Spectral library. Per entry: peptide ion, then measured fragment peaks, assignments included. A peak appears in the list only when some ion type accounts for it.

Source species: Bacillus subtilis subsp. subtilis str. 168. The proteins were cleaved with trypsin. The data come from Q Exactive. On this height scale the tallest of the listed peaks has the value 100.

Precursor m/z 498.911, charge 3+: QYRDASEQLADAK
[
101.071=19% = a1
102.055=28% = Imm-E
129.102=59% = y1-H2O
130.087=31% = y1-NH3
136.076=12% = Imm-Y
147.113=50% = y1
200.139=11% = y2-H2O
201.124=100% = y2-NH3
218.150=94% = y2
300.155=9% = internal LAD
333.176=21% = y3
404.215=37% = y4
517.297=33% = y5
546.231=21% = b4-NH3
617.269=23% = b5-NH3
628.332=14% = y6-NH3
704.300=18% = b6-NH3
721.334=8% = b6
832.360=11% = b7-H2O
833.347=12% = b7-NH3
850.375=17% = b7
960.415=13% = b8-H2O
961.406=10% = b8-NH3
]
Match probability: 99%